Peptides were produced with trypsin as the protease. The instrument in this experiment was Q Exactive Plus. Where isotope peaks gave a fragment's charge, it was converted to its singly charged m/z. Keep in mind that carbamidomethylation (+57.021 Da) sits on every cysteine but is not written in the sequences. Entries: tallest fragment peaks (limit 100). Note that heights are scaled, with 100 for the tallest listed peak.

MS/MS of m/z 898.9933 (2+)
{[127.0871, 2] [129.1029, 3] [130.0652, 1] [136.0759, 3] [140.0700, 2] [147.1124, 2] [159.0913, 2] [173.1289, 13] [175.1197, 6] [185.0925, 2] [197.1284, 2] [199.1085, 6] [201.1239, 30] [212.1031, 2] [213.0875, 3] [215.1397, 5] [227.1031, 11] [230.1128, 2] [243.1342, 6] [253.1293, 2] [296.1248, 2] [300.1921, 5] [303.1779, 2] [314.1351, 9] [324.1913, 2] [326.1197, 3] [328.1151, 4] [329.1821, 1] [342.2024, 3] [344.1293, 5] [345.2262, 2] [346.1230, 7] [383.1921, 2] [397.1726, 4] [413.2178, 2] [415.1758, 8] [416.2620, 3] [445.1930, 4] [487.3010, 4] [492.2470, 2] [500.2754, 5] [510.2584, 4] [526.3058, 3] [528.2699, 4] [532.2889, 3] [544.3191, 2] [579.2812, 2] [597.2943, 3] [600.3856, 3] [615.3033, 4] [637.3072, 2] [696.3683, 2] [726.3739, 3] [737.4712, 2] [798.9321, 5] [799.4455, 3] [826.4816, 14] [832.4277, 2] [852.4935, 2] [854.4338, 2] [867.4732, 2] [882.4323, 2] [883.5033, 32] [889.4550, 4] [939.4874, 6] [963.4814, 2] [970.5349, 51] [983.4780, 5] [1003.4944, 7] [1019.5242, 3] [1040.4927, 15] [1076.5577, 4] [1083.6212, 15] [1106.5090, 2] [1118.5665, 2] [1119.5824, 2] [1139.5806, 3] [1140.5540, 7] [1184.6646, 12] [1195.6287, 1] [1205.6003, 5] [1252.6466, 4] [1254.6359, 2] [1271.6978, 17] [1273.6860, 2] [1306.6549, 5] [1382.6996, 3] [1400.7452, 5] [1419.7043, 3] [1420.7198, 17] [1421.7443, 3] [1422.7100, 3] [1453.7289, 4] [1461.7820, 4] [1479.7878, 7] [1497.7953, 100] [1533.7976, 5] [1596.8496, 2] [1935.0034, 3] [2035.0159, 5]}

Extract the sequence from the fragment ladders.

For precursor m/z 898.9933 and charge 2+: neutral mass 1795.972 Da.

y ladder, starting at 19.018 for water plus a proton, read from the C-terminus:
y1 175.1197: +156.1019 = R
y2 303.1779: +128.0582 = Q
y3 416.2620: +113.0841 = L/I
y4 487.3010: +71.0390 = A
y5 600.3856: +113.0846 = L/I
y7 826.4816: +226.0960 = a gap that fits E + P (order open)
y8 883.5033: +57.0217 = G
y9 970.5349: +87.0316 = S
y10 1083.6212: +113.0863 = L/I
y11 1184.6646: +101.0434 = T
y12 1271.6978: +87.0332 = S
y13 1400.7452: +129.0474 = E
y14 1497.7953: +97.0501 = P
y15 1596.8496: +99.0543 = V
Last y -> MH+ (whole peptide): 200.13 = a gap that fits L/I + S, or T + V (order open)

b ions, from the N-terminus, starting at a proton (1.007):
b2 201.1239: +200.1166 = a gap that fits L/I + S, or T + V (order open)
b3 300.1921: +99.0682 = V

Combined: <gap 200.1166>VPESTLSG<gap 226.0960>LALQR. These steps give only the mass of each gap. I and L are not distinguished.

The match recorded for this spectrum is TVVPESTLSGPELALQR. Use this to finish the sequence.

TV accounts for the 200.1166 gap (calc. 200.116).
PE accounts for the 226.0960 gap (calc. 226.095).
Whole peptide: calculated 1795.968 Da, measured 1795.972.

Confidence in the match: 99%
What each peak is:
ion	m/z
a2	173.13
y1	175.12
VP internal	197.13
PE-CO internal	199.11
b2	201.12
TL internal	215.14
PE internal	227.10
EL internal	243.13
PES-H2O internal	296.12
b3	300.19
y2	303.18
PES internal	314.14
y3	416.26
y4	487.30
PESTL internal	528.27
y5	600.39
PESTLS internal	615.30
y15++	798.93
y15++ isotope	799.45
y7	826.48
y8	883.50
y9	970.53
y10	1083.62
y11	1184.66
y12	1271.70
y13	1400.75
y14-H2O	1479.79
y14	1497.80
y15	1596.85